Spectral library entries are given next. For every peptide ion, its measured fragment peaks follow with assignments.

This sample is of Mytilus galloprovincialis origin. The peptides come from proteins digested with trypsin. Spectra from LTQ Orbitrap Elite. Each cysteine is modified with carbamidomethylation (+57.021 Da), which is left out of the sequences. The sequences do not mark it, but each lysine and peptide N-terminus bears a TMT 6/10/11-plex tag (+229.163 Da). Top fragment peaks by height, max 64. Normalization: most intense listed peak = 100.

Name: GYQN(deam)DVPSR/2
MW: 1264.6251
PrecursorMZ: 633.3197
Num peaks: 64
110.0711 10
112.0867 6 immonium R-NH3
113.0708 5
120.0808 5
132.0768 10
133.0429 10
136.0756 16 immonium Y
157.0971 6
173.1498 5
175.1189 44 y1
185.0919 11
186.1526 5
188.1592 8
202.1186 8
204.0800 13
230.1698 85 cleaved tag
232.0746 4
245.1242 21 y2-NH3
251.2471 78
253.2541 86
255.1085 6
255.2481 100
257.2549 98
257.2673 80
259.1969 6 a1
259.2618 100
259.2745 78
262.1511 5 y2
275.0811 11
287.1914 15 b1
299.1717 7
315.1768 13
342.1768 58 y3-NH3
351.3116 8
359.1195 4 int(QN(deam)D)
359.2031 26 y3
365.2386 4
376.2756 40
422.2596 16 a2
433.2968 13
440.2602 5 y4-H2O
441.2456 6 y4-NH3
450.2545 20 b2
458.2718 86 y4
489.3588 5
532.3628 6
550.3174 8 a3
555.2854 4 y5-H2O
573.2990 49 y5
578.3135 18 b3
596.3243 9
599.2788 9
620.3973 8
642.3173 4
670.3120 5 y6-H2O
688.3256 11 y6
693.3384 19 b4
732.4435 7
736.3824 6
808.3667 89 b5
879.4417 7
907.4216 4
1107.4949 14
1110.5100 13
Assignment confidence: very strong